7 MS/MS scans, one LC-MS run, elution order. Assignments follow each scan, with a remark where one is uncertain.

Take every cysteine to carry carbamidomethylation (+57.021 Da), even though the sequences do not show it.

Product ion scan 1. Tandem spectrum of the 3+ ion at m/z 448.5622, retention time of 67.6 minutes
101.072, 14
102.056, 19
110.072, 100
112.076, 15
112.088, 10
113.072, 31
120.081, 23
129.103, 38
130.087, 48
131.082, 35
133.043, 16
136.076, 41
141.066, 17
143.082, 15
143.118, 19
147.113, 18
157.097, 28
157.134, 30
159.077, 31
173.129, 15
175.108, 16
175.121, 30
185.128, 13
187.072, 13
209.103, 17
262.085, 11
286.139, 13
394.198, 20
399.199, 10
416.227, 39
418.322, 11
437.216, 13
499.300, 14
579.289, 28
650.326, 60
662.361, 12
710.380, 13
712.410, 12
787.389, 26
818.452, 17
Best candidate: GTVGEIHAYPGSR
Probability correct: 0.99
Peak identities: 102.056 E immonium, 110.072 H immonium, 112.088 R-NH3 immonium, 129.103 VG-CO internal, 131.082 a2, 136.076 Y immonium, 141.066 b2-H2O, 157.097 VG internal, 159.077 b2, 175.121 y1, 187.072 GE internal, 209.103 HA internal, 286.139 VGE internal, 394.198 y7++, 399.199 y4-NH3, 416.227 y4, 437.216 GEIH internal, 579.289 y5, 650.326 y6, 787.389 y7

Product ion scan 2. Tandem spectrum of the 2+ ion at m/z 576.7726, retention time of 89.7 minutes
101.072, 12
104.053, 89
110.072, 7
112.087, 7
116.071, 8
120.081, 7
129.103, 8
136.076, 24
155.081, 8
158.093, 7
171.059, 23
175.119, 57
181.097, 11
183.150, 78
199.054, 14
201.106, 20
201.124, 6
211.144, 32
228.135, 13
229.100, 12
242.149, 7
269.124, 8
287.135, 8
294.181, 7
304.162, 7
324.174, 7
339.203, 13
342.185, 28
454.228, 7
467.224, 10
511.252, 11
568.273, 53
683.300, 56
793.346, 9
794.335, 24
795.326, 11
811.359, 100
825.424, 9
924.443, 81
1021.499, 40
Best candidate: MPLQDTYER
Probability correct: 0.99
Peak identities: 101.072 Q immonium, 104.053 M immonium, 112.087 R-NH3 immonium, 136.076 Y immonium, 158.093 y1-NH3, 175.119 y1, 183.150 PL-CO internal, 201.106 a2, 211.144 PL internal, 229.100 b2, 242.149 LQ internal, 287.135 y2-NH3, 304.162 y2, 324.174 b3-H2O, 339.203 PLQ internal, 342.185 b3, 454.228 PLQD internal, 467.224 y3, 511.252 y8++, 568.273 y4, 683.300 y5, 793.346 y6-H2O, 794.335 y6-NH3, 811.359 y6, 924.443 y7, 1021.499 y8

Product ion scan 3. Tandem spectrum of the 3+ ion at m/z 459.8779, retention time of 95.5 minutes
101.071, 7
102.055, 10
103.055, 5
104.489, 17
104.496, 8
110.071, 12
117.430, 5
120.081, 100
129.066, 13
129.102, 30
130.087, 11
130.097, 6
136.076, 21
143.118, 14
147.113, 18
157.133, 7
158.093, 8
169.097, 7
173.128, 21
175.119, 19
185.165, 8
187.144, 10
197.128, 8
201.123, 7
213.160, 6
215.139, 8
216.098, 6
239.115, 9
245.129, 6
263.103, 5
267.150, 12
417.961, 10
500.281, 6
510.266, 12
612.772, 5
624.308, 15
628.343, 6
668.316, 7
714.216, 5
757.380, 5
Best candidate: TNAEFFDM[+15.9949]MKK
Probability correct: 0.50
Close rivals: TNAEFFDMM[+15.9949]KK - 0.35
Peak identities, taking the likeliest candidate: 102.055 E immonium, 120.081 F immonium, 129.102 y1-H2O, 130.087 y1-NH3, 147.113 y1, 216.098 b2, 668.316 y5
Probable co-eluting peptide: TRLEQEIATYR, 3+, precursor 460.58. Ions: 175.119 y1, 500.281 b4, 510.266 y4, 628.343 b5, 757.380 b6

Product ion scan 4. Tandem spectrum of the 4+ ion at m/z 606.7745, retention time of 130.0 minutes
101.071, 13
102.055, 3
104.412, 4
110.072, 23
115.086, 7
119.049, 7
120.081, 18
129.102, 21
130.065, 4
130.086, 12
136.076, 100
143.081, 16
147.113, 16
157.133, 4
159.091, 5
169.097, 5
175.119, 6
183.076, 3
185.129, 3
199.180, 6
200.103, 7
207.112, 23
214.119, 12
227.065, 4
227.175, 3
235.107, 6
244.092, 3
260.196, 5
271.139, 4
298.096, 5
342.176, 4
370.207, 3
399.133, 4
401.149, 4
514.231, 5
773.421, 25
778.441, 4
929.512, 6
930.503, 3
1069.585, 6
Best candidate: YAQDGSYSWHCPGHSGGVAFLK
Probability correct: 0.60
Peak identities: 101.071 Q immonium, 110.072 H immonium, 120.081 F immonium, 129.102 y1-H2O, 130.086 y1-NH3, 136.076 Y immonium, 147.113 y1, 159.091 W immonium, 200.103 AQ internal, 207.112 a2, 214.119 GGV internal, 235.107 b2, 244.092 QD internal, 260.196 y2, 298.096 HC internal, 778.441 y8, 1069.585 y11

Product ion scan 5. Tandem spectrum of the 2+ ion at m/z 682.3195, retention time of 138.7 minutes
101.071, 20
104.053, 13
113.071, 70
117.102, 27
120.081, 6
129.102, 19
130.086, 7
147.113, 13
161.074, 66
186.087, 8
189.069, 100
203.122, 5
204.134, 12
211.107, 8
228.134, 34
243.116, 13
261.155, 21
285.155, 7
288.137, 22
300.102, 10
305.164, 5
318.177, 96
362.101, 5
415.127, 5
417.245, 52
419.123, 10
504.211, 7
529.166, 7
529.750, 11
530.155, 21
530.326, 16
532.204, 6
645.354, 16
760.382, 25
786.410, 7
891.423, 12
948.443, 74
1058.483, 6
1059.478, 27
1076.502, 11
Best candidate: GMVQGMDDIVGGGK
Probability correct: 0.99
Peak identities: 101.071 Q immonium, 104.053 M immonium, 129.102 y1-H2O, 130.086 y1-NH3, 147.113 y1, 161.074 a2, 186.087 QG internal, 189.069 b2, 204.134 y2, 228.134 VQ internal, 261.155 y3, 285.155 VQG internal, 288.137 b3, 318.177 y4, 362.101 MDD internal, 417.245 y5, 419.123 GMDD internal, 529.750 y11-H2O++, 530.326 y6, 645.354 y7, 760.382 y8, 891.423 y9, 948.443 y10, 1058.483 y11-H2O, 1059.478 y11-NH3, 1076.502 y11

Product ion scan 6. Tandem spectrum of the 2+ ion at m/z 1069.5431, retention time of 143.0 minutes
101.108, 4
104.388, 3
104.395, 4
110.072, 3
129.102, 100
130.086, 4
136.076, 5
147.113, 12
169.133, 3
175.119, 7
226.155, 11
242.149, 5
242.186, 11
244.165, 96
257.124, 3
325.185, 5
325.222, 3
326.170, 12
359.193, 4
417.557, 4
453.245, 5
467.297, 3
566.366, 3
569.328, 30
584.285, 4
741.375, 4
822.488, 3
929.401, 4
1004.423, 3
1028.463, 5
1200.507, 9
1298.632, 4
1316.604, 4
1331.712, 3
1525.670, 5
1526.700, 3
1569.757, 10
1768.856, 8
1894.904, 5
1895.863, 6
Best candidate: GAIKPVQQMSEEVGDPIDPK
Probability correct: 0.99
Peak identities: 101.108 K immonium, 129.102 y1-H2O, 130.086 y1-NH3, 147.113 y1, 226.155 y2-H2O, 242.149 b3, 242.186 IK internal, 244.165 y2, 257.124 QQ internal, 325.185 PVQ internal, 325.222 KPV internal, 326.170 DPI internal, 359.193 y3, 453.245 PVQQ internal, 467.297 b5, 566.366 b6, 569.328 y5, 584.285 y11-H2O++, 741.375 y7, 822.488 b8, 1298.632 b12, 1316.604 y12, 1569.757 b15, 1768.856 y16, 1894.904 b18

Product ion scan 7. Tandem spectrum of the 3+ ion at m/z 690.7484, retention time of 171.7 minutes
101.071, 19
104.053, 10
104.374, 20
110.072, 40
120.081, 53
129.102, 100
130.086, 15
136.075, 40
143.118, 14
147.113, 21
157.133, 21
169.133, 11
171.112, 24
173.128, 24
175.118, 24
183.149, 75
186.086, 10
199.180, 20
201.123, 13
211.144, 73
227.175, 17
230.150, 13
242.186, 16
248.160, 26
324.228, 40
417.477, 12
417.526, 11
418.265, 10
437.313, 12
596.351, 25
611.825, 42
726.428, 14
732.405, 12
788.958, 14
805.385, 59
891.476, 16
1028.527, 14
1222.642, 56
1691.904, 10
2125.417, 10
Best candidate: LGLPLILKPPHEGSTVGITK
Probability correct: 0.90
Peak identities: 110.072 H immonium, 129.102 y1-H2O, 130.086 y1-NH3, 143.118 a2, 147.113 y1, 171.112 b2, 201.123 y4-NH3++, 230.150 y2-H2O, 248.160 y2, 324.228 LPL internal, 418.265 y4, 437.313 LPLI internal, 596.351 y17+++, 611.825 y12++, 732.405 y14++, 788.958 y15++, 891.476 y9, 1028.527 y10, 1222.642 y12

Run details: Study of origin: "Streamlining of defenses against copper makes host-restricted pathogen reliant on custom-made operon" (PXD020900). Material from Bordetella bronchiseptica was analysed. Protein digestion was performed with trypsin. MS/MS acquired on Q Exactive.